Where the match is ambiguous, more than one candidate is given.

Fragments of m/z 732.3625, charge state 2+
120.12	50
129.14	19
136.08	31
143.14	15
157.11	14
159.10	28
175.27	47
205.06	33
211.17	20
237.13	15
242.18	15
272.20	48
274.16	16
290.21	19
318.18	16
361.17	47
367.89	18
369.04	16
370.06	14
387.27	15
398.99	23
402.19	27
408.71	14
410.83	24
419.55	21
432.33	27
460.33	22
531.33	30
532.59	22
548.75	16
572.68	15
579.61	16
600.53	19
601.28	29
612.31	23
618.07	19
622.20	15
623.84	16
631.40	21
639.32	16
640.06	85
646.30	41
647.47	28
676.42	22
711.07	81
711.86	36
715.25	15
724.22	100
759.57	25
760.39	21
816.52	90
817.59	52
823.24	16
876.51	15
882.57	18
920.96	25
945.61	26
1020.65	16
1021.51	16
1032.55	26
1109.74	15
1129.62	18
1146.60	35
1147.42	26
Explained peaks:
y(1): 175.27
y(3): 361.17
y(4): 460.33
y(5): 531.33
y(6): 646.30
y(7): 759.57
y(8): 816.52
y(9): 945.61
y(10): 1032.55
y(11): 1146.60
b(2): 205.06
b(3): 318.18
b(4): 432.33
y(1)-H2O: 157.11
y(11)-NH3: 1129.62
b(6)-NH3: 631.40
y(2) or a(3): 290.21
precursor-NH3++: 724.22
y(8) isotope: 817.59
y(11) isotope: 1147.42
Candidate sequences:
  FGLNSEGLDAVADR | very strong
Molecular formula: C62H98N18O23
Monoisotopic mass: 1462.7052 Da
Error: +3.6 ppm
Share of listed intensity explained: 41%
Backbone bonds with an ion: 11 of 13
Protein: Dihydroorotate dehydrogenase (quinone) (pyrD, B7KZJ5)
Protein positions: 112-125
Residues whose order the peaks leave open: F1-G2, A12-D13

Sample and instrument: This sample is of Methylorubrum extorquens PA1 origin. Sample conditions: strain: PA1; material: bacterial cells. Digest: trypsin. The spectra come from Orbitrap Fusion, and fragmentation was by HCD. Fragments were measured at unit resolution, so match them within 0.5 m/z.